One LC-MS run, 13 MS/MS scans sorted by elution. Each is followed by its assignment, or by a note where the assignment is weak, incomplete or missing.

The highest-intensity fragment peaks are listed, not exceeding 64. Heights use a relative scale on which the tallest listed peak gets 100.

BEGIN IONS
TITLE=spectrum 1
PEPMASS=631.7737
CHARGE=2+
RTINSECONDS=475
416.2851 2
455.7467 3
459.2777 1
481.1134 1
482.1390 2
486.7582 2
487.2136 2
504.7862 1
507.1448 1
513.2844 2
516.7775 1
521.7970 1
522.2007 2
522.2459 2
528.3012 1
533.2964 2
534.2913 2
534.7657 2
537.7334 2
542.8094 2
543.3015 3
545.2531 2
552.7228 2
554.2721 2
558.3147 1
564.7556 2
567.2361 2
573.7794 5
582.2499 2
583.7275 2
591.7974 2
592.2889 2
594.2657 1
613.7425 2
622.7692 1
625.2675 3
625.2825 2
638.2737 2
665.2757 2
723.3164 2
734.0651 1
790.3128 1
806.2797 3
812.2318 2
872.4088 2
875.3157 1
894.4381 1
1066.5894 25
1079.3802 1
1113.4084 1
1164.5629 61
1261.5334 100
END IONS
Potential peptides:
  S(+79.97)RSRAS(+79.97)PVSR 0.25
  S(+79.97)RSRASPVS(+79.97)R 0.15
  SRS(+79.97)RAS(+79.97)PVSR 0.10
  SRS(+79.97)RASPVS(+79.97)R 0.05
  other 0.45
Positional isomers that this scan does not fully resolve.
Annotated peaks under the best match: b(4) 567.2361, p-18(2+) 622.7692, y(5) 625.2675, b(5) 638.2737

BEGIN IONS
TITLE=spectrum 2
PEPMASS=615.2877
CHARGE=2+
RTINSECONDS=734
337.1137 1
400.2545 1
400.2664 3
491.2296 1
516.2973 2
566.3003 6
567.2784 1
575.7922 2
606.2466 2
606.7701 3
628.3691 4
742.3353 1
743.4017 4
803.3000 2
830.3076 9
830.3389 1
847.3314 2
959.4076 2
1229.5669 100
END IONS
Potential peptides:
  SY(+79.97)RDLDKPR 0.60
  S(+79.97)YRDLDKPR 0.30
Positional isomers that this scan does not fully resolve.
Annotated peaks under the best match: y(3) 400.2664, p-98(2+) 566.3003, p-17(2+) 606.7701, y(5) 628.3691, y(6) 743.4017, b(6) 830.3076, p 1229.5669

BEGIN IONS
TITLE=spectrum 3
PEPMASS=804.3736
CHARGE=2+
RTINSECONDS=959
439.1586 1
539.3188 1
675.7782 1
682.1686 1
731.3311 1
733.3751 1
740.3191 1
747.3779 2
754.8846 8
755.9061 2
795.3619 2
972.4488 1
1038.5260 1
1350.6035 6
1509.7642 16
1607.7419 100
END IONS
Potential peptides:
  KEPAITSQNS(+79.97)PEAR 0.60
  KEPAITS(+79.97)QNSPEAR 0.15
  KEPAIT(+79.97)SQNSPEAR 0.10
Positional isomers that this scan does not fully resolve.
Annotated peaks under the best match: b(5) 539.3188, y(13)-18(2+) 731.3311, y(13)(2+) 740.3191, p-18(2+) 795.3619, b(10)-98 1038.5260, y(12) 1350.6035, p 1607.7419

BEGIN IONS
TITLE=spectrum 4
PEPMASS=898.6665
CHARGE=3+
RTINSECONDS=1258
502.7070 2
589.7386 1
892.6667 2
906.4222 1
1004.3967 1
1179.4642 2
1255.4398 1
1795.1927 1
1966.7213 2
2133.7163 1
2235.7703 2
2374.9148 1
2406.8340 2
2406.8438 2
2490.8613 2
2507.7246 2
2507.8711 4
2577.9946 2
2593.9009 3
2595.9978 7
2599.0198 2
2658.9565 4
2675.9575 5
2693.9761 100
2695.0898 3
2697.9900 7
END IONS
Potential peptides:
  VSTGDTS(+79.97)PC(+57.02)GTEEDSSPAS(+79.97)PMHER 0.60
  VS(+79.97)TGDTSPC(+57.02)GTEEDSSPAS(+79.97)PMHER 0.10
  VSTGDT(+79.97)SPC(+57.02)GTEEDSSPAS(+79.97)PMHER 0.05
  VST(+79.97)GDTSPC(+57.02)GTEEDSSPAS(+79.97)PMHER 0.05
  other 0.20
Positional isomers that this scan does not fully resolve.
Annotated peaks under the best match: y(8)(2+) 502.7070, y(10)(2+) 589.7386, p-18(3+) 892.6667, y(8)-98 906.4222, y(8) 1004.3967, y(17) 1966.7213, y(18) 2133.7163, b(21)-18 2235.7703, y(21) 2406.8340, y(22)-17 2490.8613, y(22) 2507.8711, p 2693.9761

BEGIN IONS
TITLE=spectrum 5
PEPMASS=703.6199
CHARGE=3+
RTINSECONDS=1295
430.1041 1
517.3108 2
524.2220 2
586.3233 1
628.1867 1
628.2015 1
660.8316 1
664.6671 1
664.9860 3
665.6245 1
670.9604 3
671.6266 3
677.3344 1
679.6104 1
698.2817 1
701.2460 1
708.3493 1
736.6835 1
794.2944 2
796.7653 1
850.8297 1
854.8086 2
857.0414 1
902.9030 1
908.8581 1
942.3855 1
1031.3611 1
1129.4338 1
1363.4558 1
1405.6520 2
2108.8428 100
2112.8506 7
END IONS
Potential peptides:
  RHDIDAY(+79.97)Y(+79.97)THC(+57.02)LAASR 0.80
  other 0.20
Annotated peaks: y(5) 517.3108, p-98(3+) 670.9604, y(6) 677.3344, y(10)(2+) 701.2460, b(6) 708.3493, y(12)(2+) 794.2944, b(11)(2+) 796.7653, y(13)(2+) 850.8297, p 2108.8428

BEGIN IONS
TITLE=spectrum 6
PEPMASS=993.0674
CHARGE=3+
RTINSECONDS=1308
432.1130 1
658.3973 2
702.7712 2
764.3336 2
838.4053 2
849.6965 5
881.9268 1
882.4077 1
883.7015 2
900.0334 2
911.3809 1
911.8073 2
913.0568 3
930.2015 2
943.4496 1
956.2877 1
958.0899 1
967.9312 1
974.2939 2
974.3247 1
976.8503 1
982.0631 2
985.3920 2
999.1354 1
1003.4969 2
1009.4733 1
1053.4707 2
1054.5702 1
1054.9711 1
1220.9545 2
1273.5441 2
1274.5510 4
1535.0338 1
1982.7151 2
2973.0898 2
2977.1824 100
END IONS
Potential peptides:
  Y(+79.97)STPTY(+79.97)TGGQSESHVQSASEDTVTER 0.30
  YST(+79.97)PTY(+79.97)TGGQSESHVQSASEDTVTER 0.05
  Y(+79.97)STPT(+79.97)YTGGQSESHVQSASEDTVTER 0.05
  other 0.60
Positional isomers that this scan does not fully resolve.
Annotated peaks under the best match: b(3) 432.1130, b(7)-18 956.2877, b(7) 974.2939, b(17)-18(2+) 976.8503, y(23)(2+) 1273.5441, p 2977.1824

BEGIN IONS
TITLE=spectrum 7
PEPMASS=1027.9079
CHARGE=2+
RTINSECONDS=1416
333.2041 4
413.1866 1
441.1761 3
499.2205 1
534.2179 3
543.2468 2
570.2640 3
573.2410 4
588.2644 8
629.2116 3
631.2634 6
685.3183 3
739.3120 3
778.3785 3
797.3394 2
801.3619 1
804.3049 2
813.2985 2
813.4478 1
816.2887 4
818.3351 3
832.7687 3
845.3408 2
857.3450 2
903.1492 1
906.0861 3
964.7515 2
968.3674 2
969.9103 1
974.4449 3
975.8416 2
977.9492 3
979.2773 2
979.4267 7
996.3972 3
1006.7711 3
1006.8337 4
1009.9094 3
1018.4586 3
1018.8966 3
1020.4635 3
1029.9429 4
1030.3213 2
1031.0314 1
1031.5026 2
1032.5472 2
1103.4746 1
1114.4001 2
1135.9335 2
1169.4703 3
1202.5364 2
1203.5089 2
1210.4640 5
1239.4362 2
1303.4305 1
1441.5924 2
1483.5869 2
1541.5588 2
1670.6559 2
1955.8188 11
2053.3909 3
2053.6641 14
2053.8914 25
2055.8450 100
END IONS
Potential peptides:
  GGSSVEAPC(+57.02)PSDVT(+79.97)PEDDR 0.70
  GGSSVEAPC(+57.02)PS(+79.97)DVTPEDDR 0.20
Positional isomers that this scan does not fully resolve.
Annotated peaks under the best match: b(6)-18 499.2205, y(4) 534.2179, b(7) 588.2644, y(5) 631.2634, b(8) 685.3183, b(9) 845.3408, p-18(2+) 1018.8966, y(10) 1210.4640

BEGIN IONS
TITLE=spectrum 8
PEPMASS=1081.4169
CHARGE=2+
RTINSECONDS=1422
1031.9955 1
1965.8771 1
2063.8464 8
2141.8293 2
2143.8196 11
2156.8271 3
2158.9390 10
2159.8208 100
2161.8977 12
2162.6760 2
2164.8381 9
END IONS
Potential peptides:
  ERDHS(+79.97)PT(+79.97)PSVFNSDEER 0.15
  ERDHS(+79.97)PTPSVFNS(+79.97)DEER 0.15
  ERDHS(+79.97)PTPS(+79.97)VFNSDEER 0.10
  ERDHSPT(+79.97)PSVFNS(+79.97)DEER 0.05
  other 0.55
Positional isomers that this scan does not fully resolve.
Annotated peaks under the best match: no assignments

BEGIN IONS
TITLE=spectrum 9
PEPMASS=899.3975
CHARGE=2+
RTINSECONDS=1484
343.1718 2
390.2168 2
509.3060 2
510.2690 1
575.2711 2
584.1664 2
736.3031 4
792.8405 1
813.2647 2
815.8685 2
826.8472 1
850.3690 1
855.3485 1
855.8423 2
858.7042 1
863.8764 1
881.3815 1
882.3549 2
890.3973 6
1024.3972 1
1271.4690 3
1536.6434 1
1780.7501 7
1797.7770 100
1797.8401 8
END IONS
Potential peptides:
  VNLSLNDSHY(+79.97)GQQDK 0.65
  VNLSLNDS(+79.97)HYGQQDK 0.25
Positional isomers that this scan does not fully resolve.
Annotated peaks under the best match: b(5)-18 509.3060, y(5) 575.2711, y(12)(2+) 736.3031, y(13)(2+) 792.8405, p-18(2+) 890.3973, y(8)-18 1024.3972, y(10) 1271.4690, b(13) 1536.6434, p 1797.7770

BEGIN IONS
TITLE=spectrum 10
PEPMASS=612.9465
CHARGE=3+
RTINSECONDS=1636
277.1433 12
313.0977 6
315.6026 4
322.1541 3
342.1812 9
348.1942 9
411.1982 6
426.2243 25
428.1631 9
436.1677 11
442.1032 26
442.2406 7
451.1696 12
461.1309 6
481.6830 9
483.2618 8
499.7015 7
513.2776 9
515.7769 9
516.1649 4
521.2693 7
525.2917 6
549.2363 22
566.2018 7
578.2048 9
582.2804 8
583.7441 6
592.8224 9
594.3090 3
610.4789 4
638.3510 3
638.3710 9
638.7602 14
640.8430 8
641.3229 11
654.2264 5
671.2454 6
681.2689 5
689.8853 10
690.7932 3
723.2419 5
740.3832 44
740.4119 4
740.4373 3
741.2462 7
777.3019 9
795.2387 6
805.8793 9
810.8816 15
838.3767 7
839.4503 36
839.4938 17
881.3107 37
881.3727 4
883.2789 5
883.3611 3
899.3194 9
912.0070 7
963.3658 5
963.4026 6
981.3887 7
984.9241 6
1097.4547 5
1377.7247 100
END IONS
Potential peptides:
  DTY(+79.97)PPSASVVGASVGGHR 0.99
Annotated peaks: y(7)(2+) 342.1812, y(4) 426.2243, b(3)-18 442.1032, y(11)(2+) 513.2776, y(5) 525.2917, y(6)-18 594.3090, y(14)(2+) 640.8430, b(5) 654.2264, b(6)-18 723.2419, y(8) 740.3832, b(6) 741.2462, y(16)(2+) 810.8816, y(9) 839.4503, b(8)-18 881.3107, b(8) 899.3194, b(10) 1097.4547, y(15) 1377.7247

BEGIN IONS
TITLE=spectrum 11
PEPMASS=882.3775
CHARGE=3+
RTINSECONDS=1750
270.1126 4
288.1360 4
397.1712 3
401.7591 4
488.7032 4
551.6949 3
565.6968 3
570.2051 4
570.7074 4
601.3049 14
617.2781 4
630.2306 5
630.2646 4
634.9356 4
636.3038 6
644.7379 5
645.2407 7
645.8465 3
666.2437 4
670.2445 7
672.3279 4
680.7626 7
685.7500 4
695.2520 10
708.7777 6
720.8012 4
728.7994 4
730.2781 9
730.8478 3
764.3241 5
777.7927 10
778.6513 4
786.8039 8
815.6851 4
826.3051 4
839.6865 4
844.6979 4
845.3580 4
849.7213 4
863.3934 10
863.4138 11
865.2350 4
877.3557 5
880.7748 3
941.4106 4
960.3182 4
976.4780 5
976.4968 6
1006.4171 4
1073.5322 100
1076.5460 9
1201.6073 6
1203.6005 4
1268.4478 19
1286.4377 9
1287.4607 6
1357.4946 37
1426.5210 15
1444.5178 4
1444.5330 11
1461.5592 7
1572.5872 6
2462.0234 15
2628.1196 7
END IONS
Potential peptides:
  (+42.01)-AAPEEHDS(+79.97)PTEASQPIVEEEETK 0.85
  (+42.01)-AAPEEHDSPT(+79.97)EASQPIVEEEETK 0.05
Positional isomers that this scan does not fully resolve.
Annotated peaks under the best match: b(10)-18(2+) 570.2051, b(10)-18(2+) iso1 570.7074, y(10)(2+) 601.3049, y(5)-18 617.2781, b(12)-98(2+) 630.2646, y(11)-17(2+) 636.3038, b(12)-18(2+) 670.2445, y(6) 764.3241, b(14)-18(2+) 777.7927, b(14)(2+) 786.8039, b(15)-18(2+) 826.3051, y(22)(3+) 844.6979, p-98(3+) 849.7213, y(7) 863.3934, b(17)(2+) 941.4106, y(8) 976.4780, y(9) 1073.5322, y(10) 1201.6073, b(11)-18 1268.4478, b(11) 1286.4377, b(12) 1357.4946, b(13)-18 1426.5210, b(13) 1444.5330, b(14) 1572.5872

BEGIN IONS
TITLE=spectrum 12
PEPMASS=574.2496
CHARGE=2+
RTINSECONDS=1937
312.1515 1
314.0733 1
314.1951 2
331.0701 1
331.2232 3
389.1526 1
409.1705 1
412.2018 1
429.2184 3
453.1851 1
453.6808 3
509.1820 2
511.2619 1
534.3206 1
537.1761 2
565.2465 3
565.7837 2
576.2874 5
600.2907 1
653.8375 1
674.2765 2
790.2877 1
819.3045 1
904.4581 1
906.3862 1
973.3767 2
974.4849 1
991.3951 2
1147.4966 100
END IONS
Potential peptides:
  (-17.03)-QLSY(+79.97)FDRR 0.90
Annotated peaks: b(3) 312.1515, y(2)-17 314.1951, y(2) 331.2232, y(3)-17 429.2184, y(6)-18(2+) 453.1851, y(6)-17(2+) 453.6808, b(4)-18 537.1761, p-18(2+) 565.2465, y(4)-17 576.2874, y(5)-17 819.3045, b(7) 973.3767, p 1147.4966

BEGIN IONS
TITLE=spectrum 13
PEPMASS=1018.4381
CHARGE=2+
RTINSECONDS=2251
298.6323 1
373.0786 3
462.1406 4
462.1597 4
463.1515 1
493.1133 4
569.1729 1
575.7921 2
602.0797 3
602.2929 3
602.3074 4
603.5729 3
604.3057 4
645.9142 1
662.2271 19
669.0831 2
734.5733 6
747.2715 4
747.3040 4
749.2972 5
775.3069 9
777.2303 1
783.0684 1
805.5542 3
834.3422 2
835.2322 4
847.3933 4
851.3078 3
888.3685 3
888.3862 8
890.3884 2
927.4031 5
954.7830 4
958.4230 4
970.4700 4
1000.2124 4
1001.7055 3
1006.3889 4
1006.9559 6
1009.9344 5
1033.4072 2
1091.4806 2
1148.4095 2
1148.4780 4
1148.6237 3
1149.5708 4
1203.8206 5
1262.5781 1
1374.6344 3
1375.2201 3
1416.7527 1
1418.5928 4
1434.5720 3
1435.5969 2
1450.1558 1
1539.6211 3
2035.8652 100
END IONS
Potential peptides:
  AFY(+79.97)EALIGDESSAPDSQR 0.90
Annotated peaks: b(3) 462.1406, y(5) 602.2929, b(5) 662.2271, b(6) 775.3069, y(8) 847.3933, b(7) 888.3862, b(8)-18 927.4031, y(9)-18 958.4230, p-17(2+) 1009.9344, y(10) 1091.4806, y(11) 1148.4780, y(13) 1374.6344, b(13) 1434.5720, p 2035.8652

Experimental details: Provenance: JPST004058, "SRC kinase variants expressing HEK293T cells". The origin of the sample is Homo sapiens. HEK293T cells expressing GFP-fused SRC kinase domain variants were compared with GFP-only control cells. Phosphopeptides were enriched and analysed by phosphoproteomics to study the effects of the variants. Protease: trypsin.